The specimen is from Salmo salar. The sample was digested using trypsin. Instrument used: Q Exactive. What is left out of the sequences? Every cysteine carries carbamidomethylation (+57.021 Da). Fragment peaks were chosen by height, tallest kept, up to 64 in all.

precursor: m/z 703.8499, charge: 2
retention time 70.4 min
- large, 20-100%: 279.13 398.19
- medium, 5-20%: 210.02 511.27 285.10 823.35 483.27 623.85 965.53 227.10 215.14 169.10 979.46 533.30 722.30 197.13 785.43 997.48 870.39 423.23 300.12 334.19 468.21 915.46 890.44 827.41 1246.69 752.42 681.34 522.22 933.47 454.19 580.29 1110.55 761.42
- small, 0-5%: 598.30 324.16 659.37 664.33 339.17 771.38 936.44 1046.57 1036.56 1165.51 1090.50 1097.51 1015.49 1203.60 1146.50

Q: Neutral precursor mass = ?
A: The expression (m/z − 1.00728) × 2 evaluates to 1405.685 Da.

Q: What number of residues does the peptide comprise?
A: Its length is 12 residues.

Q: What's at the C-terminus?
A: Tyrosine (Y).

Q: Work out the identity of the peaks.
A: 197.13: internal TI-18 | 215.14: internal TI | 279.13: y2 | 285.10: b2 | 334.19: b3-64 | 398.19: b3 | 511.27: b4 | 580.29: y5 | 598.30: b5 | 681.34: b6-18 | 827.41: b7 | 997.48: b9-18 | 1015.49: b9 | 1110.55: b10-18

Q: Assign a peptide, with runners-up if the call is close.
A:
1) M(ox)HLLSTQSTIPY (prob. 85%)
2) MH(ox)LLSTQSTIPY (prob. 15%)
The doubt is over which residue is modified.

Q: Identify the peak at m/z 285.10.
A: The m/z 285.10 peak is b2, meaning the first 2 residues (MH), charge 1+.

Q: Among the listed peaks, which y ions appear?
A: y2 and y5.